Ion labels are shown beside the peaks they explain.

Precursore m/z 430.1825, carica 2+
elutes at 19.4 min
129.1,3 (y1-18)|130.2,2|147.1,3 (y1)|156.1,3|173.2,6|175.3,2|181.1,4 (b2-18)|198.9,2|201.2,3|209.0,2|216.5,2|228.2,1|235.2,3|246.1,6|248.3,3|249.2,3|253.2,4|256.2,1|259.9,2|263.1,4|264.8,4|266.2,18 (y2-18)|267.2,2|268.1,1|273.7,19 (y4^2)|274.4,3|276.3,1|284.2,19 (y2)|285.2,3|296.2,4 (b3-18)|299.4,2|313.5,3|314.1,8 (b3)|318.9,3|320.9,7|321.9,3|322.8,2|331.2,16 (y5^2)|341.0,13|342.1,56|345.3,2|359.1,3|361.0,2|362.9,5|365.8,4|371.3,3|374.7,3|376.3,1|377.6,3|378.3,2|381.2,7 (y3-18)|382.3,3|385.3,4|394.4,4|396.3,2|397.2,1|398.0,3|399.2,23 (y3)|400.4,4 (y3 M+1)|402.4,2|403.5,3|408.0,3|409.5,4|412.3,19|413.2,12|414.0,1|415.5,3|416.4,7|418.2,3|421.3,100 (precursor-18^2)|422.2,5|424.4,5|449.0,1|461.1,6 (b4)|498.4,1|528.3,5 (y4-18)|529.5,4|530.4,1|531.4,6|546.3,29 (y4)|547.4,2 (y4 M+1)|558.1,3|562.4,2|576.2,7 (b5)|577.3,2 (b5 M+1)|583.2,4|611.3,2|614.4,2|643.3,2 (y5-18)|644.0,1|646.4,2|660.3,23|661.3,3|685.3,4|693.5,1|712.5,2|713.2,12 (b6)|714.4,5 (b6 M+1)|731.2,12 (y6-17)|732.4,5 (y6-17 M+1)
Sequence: (-17.03)-QSDFDHK
Est. probability: 99%
Competing matches: n/a
Calculated monoisotopic mass: 858.3508 Da; Error: -0.4 ppm; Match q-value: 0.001; From protein: Leucyl aminopeptidase (Aminopeptidase T) (SAMN02745229_00281, A0A1M5QEV9); Location: 284-290; Taxon: Butyrivibrio fibrisolvens; Neutral mass: 858.350 Da; Order not fixed by the main ion series: Q1-S2

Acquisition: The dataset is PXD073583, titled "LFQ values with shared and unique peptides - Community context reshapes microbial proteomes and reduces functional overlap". Sample conditions: medium: YCFA medium. The proteins had been digested by trypsin. The method of fragmentation was CID. Fragment tolerance: 0.5 m/z.